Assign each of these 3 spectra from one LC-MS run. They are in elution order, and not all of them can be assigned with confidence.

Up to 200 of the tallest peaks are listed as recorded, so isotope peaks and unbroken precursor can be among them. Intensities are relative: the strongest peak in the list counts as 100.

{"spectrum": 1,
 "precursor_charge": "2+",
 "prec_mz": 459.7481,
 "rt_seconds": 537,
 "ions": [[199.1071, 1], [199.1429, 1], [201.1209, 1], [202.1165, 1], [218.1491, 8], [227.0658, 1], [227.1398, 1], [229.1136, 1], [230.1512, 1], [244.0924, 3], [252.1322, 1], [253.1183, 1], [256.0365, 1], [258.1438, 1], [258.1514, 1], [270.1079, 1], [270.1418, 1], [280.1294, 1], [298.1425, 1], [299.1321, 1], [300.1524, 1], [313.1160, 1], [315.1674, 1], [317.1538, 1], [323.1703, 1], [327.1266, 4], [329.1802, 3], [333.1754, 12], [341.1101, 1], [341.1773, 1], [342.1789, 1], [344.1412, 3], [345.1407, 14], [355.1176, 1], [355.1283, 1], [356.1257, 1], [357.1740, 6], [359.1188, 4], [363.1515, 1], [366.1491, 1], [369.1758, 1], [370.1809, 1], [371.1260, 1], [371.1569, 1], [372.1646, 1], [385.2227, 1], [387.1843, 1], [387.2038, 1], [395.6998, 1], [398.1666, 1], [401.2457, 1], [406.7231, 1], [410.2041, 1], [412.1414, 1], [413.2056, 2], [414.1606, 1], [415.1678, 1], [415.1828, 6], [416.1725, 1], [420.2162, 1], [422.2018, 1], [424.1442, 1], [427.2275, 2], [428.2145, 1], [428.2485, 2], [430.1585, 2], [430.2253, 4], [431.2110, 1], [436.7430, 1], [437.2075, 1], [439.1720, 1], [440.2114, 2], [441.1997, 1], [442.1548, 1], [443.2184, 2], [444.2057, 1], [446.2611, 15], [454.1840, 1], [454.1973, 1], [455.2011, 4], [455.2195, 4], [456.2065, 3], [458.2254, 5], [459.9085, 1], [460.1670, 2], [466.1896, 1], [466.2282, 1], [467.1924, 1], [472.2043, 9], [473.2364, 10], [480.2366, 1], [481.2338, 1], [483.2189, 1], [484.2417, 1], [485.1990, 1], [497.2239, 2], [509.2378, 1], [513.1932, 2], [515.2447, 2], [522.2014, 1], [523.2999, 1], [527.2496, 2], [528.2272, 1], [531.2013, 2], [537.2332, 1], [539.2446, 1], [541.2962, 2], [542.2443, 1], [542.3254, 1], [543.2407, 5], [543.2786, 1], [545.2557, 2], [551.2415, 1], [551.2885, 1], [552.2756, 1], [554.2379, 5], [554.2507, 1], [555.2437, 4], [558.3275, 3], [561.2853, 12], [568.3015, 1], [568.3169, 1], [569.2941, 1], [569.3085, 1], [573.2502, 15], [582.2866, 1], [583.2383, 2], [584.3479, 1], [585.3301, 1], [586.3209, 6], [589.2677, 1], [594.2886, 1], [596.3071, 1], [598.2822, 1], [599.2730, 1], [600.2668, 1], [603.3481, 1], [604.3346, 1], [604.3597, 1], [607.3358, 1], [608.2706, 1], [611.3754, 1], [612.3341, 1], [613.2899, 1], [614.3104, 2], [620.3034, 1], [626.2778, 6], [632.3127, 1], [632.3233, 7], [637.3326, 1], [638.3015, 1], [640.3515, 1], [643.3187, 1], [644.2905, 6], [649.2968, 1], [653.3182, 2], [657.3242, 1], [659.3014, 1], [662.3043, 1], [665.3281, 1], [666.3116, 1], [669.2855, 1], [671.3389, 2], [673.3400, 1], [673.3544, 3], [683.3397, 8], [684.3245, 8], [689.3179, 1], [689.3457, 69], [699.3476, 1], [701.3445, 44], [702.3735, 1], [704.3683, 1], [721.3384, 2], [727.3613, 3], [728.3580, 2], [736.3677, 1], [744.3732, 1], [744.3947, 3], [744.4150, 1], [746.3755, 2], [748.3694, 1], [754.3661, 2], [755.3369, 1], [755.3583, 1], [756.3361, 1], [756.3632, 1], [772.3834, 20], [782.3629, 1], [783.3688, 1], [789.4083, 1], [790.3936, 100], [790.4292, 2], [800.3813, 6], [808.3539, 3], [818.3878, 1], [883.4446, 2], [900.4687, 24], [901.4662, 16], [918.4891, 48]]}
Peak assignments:
218.1491  y2
333.1754  y3
446.2611  y4
561.2853  y5
632.3233  y6
689.3457  y7
790.3936  y8
395.6998  y8++
230.1512  b2
473.2364  b5
586.3209  b6
701.3445  b7
772.3834  b8
201.1209  y2-NH3
315.1674  y3-H2O
428.2485  y4-H2O
543.2786  y5-H2O
614.3104  y6-H2O
671.3389  y7-H2O
387.1843  y8-NH3++
270.1418  b3-NH3
341.1773  b4-NH3
455.2195  b5-H2O
568.3015  b6-H2O
569.2941  b6-NH3
683.3397  b7-H2O
684.3245  b7-NH3
754.3661  b8-H2O
755.3583  b8-NH3
558.3275  a6
673.3544  a7
918.4891  prec
244.0924  int. GAD
300.1524  int. ADL
345.1407  int. TGAD
357.1740  int. GADL
415.1828  int. ADLD
569.3085  b6-H2O isotope
Proposed sequence: KTGADLDAK
Estimated probability: 99%
Elemental formula: C38H67N11O15
Intensity explained: 61%

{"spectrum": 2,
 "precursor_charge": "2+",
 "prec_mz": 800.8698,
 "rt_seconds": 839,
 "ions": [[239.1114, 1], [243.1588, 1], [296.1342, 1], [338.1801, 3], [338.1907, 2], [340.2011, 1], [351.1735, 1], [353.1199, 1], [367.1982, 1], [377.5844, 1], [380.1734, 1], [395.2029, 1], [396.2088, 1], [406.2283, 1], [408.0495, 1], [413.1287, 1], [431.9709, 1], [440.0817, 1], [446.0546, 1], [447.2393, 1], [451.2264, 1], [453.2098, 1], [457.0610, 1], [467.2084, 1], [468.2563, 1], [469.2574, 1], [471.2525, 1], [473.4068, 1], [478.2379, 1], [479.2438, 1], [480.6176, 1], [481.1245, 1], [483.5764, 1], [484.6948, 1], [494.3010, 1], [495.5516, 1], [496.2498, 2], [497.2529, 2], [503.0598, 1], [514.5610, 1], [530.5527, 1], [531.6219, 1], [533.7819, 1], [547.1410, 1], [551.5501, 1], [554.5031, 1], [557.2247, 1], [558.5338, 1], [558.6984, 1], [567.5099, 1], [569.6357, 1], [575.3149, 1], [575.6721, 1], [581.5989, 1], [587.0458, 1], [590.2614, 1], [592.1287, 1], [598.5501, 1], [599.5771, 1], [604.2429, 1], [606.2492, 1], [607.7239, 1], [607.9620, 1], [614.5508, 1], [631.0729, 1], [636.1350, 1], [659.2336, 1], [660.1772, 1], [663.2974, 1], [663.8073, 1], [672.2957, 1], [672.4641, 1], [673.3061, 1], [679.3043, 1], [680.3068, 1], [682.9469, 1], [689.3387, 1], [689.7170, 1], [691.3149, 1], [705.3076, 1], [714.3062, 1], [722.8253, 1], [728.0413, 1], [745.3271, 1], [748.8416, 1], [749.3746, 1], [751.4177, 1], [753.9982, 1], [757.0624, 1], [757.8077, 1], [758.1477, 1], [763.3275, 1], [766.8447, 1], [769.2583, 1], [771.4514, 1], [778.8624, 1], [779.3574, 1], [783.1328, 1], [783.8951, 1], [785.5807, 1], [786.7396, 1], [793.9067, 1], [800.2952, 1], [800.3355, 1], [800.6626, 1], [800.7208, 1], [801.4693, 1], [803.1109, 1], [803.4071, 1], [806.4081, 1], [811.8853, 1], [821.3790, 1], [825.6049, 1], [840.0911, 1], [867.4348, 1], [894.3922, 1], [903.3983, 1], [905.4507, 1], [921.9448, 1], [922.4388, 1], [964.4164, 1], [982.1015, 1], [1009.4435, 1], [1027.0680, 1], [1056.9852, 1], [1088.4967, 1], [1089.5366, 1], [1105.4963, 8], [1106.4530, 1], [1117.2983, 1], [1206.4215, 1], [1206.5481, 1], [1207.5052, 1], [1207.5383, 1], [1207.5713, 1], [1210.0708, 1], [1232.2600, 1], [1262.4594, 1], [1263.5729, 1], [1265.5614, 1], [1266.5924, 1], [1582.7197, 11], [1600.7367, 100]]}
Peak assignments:
338.1801  y2
453.2098  y3
679.3043  y5
894.3922  y8
1105.4963  y10
1206.5481  y11
672.2957  y12++
722.8253  y13++
395.2029  b4
496.2498  b5
821.3790  b9
922.4388  b10
1263.5729  b13
763.3275  y6-NH3
663.2974  y12-H2O++
714.3062  y13-NH3++
478.2379  b5-H2O
689.3387  b7-H2O
705.3076  b14-NH3++
468.2563  a5
1600.7367  prec
396.2088  b4 isotope
469.2574  a5 isotope
479.2438  b5-H2O isotope
680.3068  y5 isotope
Proposed sequence: VGTHTPNGGTPEDYR
Estimated probability: 60%

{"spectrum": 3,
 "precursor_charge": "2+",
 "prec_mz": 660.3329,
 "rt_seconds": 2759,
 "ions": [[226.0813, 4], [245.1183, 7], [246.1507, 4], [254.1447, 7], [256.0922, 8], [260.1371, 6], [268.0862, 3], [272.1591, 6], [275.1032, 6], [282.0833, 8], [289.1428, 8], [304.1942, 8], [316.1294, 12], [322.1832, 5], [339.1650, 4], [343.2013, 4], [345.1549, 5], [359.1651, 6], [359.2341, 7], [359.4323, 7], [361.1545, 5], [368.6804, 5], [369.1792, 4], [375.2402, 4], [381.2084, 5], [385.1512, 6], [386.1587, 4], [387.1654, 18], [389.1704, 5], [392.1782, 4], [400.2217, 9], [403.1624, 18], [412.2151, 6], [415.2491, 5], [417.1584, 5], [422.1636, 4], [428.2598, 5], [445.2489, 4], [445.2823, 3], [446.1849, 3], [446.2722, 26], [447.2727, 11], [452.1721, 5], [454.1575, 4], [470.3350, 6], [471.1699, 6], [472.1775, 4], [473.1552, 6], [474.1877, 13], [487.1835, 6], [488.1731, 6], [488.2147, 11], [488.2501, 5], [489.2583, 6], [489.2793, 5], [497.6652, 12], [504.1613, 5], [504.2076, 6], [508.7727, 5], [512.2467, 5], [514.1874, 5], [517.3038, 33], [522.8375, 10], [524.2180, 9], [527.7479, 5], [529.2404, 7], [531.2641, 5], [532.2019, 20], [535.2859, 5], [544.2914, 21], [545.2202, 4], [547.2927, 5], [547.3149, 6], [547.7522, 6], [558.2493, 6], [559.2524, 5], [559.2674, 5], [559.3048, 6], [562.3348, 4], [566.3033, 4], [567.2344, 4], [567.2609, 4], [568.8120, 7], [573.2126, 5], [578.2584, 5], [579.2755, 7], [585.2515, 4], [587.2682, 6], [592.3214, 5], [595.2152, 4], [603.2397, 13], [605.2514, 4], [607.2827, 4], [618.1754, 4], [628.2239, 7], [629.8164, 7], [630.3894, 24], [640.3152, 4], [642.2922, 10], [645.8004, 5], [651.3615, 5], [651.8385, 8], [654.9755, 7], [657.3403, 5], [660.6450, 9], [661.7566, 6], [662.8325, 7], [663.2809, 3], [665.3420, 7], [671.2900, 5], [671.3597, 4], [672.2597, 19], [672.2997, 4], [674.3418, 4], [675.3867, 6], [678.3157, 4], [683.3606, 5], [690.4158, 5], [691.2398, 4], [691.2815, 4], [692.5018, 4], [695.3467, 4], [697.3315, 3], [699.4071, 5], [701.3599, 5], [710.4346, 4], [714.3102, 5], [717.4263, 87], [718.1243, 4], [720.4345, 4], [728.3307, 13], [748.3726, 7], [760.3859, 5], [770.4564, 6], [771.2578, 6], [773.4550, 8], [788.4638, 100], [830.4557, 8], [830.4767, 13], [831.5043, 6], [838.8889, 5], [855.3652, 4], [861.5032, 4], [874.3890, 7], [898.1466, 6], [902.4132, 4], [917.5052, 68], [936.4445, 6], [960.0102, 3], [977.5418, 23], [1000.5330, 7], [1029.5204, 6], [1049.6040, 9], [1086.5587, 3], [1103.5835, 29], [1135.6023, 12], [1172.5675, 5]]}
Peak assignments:
359.2341  y3
446.2722  y4
517.3038  y5
630.3894  y6
717.4263  y7
788.4638  y8
917.5052  y9
1103.5835  y10
403.1624  b3
532.2019  b4
603.2397  b5
874.3890  b8
428.2598  y4-H2O
699.4071  y7-H2O
770.4564  y8-H2O
1086.5587  y10-NH3
385.1512  b3-H2O
514.1874  b4-H2O
672.2597  b6-H2O
504.2076  a4
316.1294  int. WE
387.1654  int. WEA
488.2147  int. TWEA
447.2727  y4 isotope
Proposed sequence: DTWEASLASLAR
Estimated probability: 99%
Elemental formula: C57H90N16O20
Intensity explained: 40%
Likely also present: ALSAFGVDAIISR (2+, m/z 660.37): b3 272.1591, y7 773.4550, y8 830.4767, y9 977.5418, y11 1135.6023

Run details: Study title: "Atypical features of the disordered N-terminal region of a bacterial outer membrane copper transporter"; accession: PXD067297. The sample was taken from Caulobacter vibrioides NA1000. Conditions of this sample: strain: NA1000; medium: PYE. The proteins had been digested by trypsin. The mass spectrometer used for acquisition was timsTOF Pro.